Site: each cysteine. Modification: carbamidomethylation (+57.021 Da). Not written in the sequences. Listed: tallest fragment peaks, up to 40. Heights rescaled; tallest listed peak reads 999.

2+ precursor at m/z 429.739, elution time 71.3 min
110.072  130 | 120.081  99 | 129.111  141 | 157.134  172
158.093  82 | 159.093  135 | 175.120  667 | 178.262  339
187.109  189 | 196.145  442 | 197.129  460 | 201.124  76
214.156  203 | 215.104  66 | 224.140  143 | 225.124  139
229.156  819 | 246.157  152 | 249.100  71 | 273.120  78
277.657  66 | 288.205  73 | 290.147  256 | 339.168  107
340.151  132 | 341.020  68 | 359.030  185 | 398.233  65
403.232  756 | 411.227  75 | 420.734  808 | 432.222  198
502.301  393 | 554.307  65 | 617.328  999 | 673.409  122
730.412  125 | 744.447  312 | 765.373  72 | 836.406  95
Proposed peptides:
1. QLDVLDR | 0.99
Mods: none
Calculated mass: 857.4607 Da
Matched intensity: 54%
Backbone bonds with an ion: 6 of 6
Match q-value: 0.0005
Fragment matches:
110.072  130 "none" | 120.081  99 "none" | 129.111  141 "none" | 157.134  172 "none"
158.093  82 "y(1)-17" | 159.093  135 "none" | 175.120  667 "y(1)" | 178.262  339 "none"
187.109  189 "internal-DV-28" | 196.145  442 "none" | 197.129  460 "none" | 201.124  76 "none"
214.156  203 "a(2)" | 215.104  66 "internal-DV" | 224.140  143 "b(2)-18" | 225.124  139 "b(2)-17"
229.156  819 "none" | 246.157  152 "none" | 249.100  71 "none" | 273.120  78 "y(2)-17"
277.657  66 "none" | 288.205  73 "none" | 290.147  256 "y(2)" | 339.168  107 "b(3)-18"
340.151  132 "b(3)-17" | 341.020  68 "none" | 359.030  185 "none" | 398.233  65 "none"
403.232  756 "y(3)" | 411.227  75 "none" | 420.734  808 "prec-18^2" | 432.222  198 "none"
502.301  393 "y(4)" | 554.307  65 "none" | 617.328  999 "y(5)" | 673.409  122 "none"
730.412  125 "y(6)" | 744.447  312 "none" | 765.373  72 "none" | 836.406  95 "none"

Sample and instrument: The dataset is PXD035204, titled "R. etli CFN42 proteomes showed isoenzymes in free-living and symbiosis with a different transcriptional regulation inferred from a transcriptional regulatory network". Sample source (organism): Rhizobium etli CFN 42. Experimental condition: strain: CFN42; material: bacteroids from root nodules; setting: symbiosis with Phaseolus vulgaris; time: 18 days post-inoculation. The proteins had been digested by trypsin. Mass spectrometer LTQ, fragmentation HCD.